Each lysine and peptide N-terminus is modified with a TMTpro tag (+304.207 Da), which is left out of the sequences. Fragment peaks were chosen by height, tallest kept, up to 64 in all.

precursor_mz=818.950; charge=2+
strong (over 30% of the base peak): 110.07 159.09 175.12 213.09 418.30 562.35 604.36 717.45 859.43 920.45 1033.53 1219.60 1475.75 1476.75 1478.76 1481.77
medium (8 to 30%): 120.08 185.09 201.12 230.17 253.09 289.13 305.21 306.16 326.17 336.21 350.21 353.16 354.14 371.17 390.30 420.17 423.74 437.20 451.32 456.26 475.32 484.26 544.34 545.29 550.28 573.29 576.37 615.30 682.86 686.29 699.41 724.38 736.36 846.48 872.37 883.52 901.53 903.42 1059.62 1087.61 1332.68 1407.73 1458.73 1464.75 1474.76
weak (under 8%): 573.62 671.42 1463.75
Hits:
- LGELPSWIMMR | secure, 99%
Modified residues: only the fixed ones | Theoretical neutral mass: 1635.8801 Da | Bond coverage: 9 of 10 | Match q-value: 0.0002 | Protein match: ATP synthase F(0) complex subunit f, mitochondrial (Atp5mf, P56135) | Position in protein: 17-27 | Taxon: Mus musculus | Observed mass: 1635.885 Da
Peak annotations: y1 (175.12); y2 (306.16); y3 (437.20); y4 (550.28); y5 (736.36); y7 (920.45); y8 (1033.53); y10 (1219.60); b1 (418.30); b2 (475.32); b3 (604.36); b4 (717.45); b6 (901.53); b7 (1087.61); y2-NH3 (289.13); y3-NH3 (420.17); y7-NH3 (903.42); b6-H2O (883.52); a1 (390.30); a3 (576.37); a7 (1059.62); int PSW-H2O (353.16); int PSW (371.17); int LPSW (484.26); int PSWIM (615.30); immonium W (159.09); intact tag (305.21)

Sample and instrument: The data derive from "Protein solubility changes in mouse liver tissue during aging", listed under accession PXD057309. Biological source: Mus musculus. Conditions of this sample: run type: fraction series; material: liver; fraction: 15. Cleavage enzyme: trypsin. The fragmentation method was HCD, and the measurements were made on Orbitrap Exploris 480.